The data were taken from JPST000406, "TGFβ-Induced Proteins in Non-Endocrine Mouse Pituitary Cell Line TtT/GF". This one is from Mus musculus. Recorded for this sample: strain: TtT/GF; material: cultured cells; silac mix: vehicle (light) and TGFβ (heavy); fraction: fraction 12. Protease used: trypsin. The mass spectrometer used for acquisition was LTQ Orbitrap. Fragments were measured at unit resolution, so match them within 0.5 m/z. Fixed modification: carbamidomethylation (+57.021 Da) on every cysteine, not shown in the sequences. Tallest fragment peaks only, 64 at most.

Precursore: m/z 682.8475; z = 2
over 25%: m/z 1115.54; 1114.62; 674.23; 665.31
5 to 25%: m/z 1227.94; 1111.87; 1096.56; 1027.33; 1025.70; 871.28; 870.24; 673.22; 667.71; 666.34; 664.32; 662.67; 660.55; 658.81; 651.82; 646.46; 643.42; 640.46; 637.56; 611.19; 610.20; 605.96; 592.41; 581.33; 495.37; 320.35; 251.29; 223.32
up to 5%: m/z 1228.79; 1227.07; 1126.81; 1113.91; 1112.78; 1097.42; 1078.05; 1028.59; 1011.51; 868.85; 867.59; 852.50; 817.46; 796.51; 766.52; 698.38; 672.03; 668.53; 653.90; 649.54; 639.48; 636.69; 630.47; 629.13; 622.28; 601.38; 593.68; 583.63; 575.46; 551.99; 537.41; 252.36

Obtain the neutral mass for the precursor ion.
(m/z − 1.00728) × 2 = 1363.680 Da.

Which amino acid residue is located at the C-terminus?
Lysine (K)

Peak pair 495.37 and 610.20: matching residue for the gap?
A residue mass of 115.03, that of aspartate (D), matches the observed gap of 114.83.

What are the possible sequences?
HLSCTVGDLQTK[Label:13C(6)] 99%

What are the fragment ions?
  223.32 a2
  251.29 b2
  320.35 b3-H2O
  495.37 y4
  581.33 b5-H2O
  592.41 y5-H2O
  610.20 y5
  649.54 y6-H2O
  667.71 y6
  668.53 y6 M+1
  674.23 parent-H2O++
  698.38 b6
  766.52 y7
  852.50 b8-H2O
  867.59 y8
  870.24 b8
  871.28 b8 M+1
  1096.56 y10-H2O
  1097.42 y10-H2O M+1
  1114.62 y10
  1115.54 y10 M+1

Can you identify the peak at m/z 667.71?
The signal at m/z 667.71 corresponds to y6, namely the last 6 residues (GDLQTK), charge 1+.

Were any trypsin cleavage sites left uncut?
Count: 0.

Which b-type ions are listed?
b2, b6 and b8.